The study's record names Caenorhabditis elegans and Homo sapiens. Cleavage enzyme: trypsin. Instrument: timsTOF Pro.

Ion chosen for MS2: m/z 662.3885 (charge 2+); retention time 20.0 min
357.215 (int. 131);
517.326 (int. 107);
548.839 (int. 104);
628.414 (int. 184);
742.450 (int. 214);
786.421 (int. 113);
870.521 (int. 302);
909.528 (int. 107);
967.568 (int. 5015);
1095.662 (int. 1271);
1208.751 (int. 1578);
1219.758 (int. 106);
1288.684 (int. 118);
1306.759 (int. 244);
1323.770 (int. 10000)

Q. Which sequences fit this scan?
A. DLKPQNLLINR - 99%

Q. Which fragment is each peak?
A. 357.215 b3, 628.414 y5, 742.450 y6, 870.521 y7, 967.568 y8, 1095.662 y9, 1208.751 y10, 1323.770 p

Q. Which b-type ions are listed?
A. b3.